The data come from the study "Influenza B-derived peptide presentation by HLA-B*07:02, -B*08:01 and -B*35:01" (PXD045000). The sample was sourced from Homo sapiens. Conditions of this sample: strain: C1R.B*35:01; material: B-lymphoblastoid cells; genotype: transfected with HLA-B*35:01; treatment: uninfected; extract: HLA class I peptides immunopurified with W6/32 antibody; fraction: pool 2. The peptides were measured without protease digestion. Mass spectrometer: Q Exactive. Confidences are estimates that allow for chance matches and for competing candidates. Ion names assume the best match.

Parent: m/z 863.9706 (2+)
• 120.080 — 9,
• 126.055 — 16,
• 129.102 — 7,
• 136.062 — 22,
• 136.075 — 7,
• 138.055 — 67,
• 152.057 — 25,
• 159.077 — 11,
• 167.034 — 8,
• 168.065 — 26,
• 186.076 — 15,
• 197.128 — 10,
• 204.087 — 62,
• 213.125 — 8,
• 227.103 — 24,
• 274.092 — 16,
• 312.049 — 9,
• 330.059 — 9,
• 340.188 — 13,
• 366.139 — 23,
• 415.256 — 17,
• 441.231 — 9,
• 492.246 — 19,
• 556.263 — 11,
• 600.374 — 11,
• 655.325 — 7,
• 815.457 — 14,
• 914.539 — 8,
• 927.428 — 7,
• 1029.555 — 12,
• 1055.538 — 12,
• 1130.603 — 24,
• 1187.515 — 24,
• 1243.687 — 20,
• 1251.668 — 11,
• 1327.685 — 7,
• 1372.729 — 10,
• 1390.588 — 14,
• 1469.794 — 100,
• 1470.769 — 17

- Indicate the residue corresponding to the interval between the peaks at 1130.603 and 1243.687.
  Spacing 113.084 -> leucine or isoleucine (L/I), residue mass 113.084.

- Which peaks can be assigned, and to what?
  415.26  y(4)
600.37  y(6) +GK
815.46  y(8) +NT
914.54  y(9) +V
1029.56  y(10) +D
1130.60  y(11) +T
1243.69  y(12) +L
1372.73  y(13) +E
1469.79  y(14) +P
159.08  b(2) +SA
340.19  int(PEL)
556.26  int(PELTD)
655.33  int(PELTDV)

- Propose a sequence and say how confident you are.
  SAVPELTDVNTGKPVSL 99%

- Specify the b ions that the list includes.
  b2.

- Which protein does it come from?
  Centrosome-associated protein ALMS1 (ALMS1, Q8TCU4), residues 2075 to 2091.

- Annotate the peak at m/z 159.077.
  You are looking at b(2) at m/z 159.077, which corresponds to the first 2 residues (SA), charge 1+.

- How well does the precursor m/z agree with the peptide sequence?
  The calculated m/z is 863.9647, so the error is +6.8 ppm.